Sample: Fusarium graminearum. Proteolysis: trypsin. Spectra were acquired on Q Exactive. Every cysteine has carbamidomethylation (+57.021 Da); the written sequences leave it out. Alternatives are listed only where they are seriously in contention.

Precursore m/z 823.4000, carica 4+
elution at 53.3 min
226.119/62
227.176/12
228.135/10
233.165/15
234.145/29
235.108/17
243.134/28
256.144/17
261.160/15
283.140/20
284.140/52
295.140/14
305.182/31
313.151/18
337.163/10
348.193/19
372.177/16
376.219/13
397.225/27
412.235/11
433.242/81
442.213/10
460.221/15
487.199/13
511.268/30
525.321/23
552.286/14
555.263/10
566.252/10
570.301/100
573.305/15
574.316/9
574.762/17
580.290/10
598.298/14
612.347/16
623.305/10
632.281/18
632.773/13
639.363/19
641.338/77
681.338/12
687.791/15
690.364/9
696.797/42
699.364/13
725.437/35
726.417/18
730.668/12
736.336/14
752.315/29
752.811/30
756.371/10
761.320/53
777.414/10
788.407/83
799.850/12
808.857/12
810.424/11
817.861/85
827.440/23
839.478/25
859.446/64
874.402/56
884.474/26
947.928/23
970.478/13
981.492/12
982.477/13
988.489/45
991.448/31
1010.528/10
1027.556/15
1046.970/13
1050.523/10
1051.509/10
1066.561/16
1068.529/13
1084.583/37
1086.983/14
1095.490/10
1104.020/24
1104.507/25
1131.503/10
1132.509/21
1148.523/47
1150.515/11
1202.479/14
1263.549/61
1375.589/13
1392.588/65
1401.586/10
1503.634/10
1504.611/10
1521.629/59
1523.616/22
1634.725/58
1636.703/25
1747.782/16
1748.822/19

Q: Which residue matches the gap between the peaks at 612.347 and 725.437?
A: Taking the difference yields 113.090, in agreement with leucine or isoleucine (L/I), residue mass 113.084.

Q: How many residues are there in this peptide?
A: Its length is 30 residues.

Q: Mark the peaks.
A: 226.119 [internal PQ], 227.176 [internal IL], 228.135 [internal LN], 233.165 [internal FI-CO], 234.145 [y2+], 235.108 [internal SF], 243.134 [internal LE], 256.144 [internal PW-CO], 261.160 [internal FI], 283.140 [internal GPQ], 284.140 [internal PW], 295.140 [internal PQS-H2O], 305.182 [y3+], 313.151 [internal PQS], 337.163 [internal AHGA], 348.193 [internal SFI], 372.177 [internal LEE], 376.219 [y4+], 397.225 [internal PWL], 412.235 [internal KPW], 433.242 [y5+], 460.221 [internal PQSF], 511.268 [internal PWLN], 525.321 [internal KPWL], 552.286 [y6-H2O+], 566.252 [y11-NH3++], 570.301 [y6+], 573.305 [internal PQSFI], 574.762 [y11++], 598.298 [internal PWLNS], 612.347 [b5+], 632.281 [y12++], 641.338 [y7+], 687.791 [y13-H2O++], 696.797 [y13++], 725.437 [b6+], 736.336 [y20+++], 752.315 [y14-H2O++], 752.811 [y14-NH3++], 761.320 [y14++], 788.407 [y8+], 808.857 [y15-H2O++], 817.861 [y15++], 839.478 [b7+], 859.446 [y9+], 874.402 [y16++], 947.928 [y17++], 970.478 [y10-H2O+], 988.489 [y10+], 991.448 [y18++], 1010.528 [b9-NH3+], 1027.556 [b9+], 1046.970 [y19-NH3++], 1066.561 [b10-H2O+], 1084.583 [b10+], 1095.490 [y20-NH3++], 1104.020 [y20++], 1131.503 [y11-NH3+], 1132.509 [y21++], 1148.523 [y11+], 1263.549 [y12+], 1392.588 [y13+], 1503.634 [y14-H2O+], 1504.611 [y14-NH3+], 1521.629 [y14+], 1634.725 [y15+], 1747.782 [y16+]

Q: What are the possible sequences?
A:
- TVKPWLNSTGPQSFILEEDCEAFAHGAASK	0.99

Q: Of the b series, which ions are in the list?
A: b5, b6, b7, b9 and b10.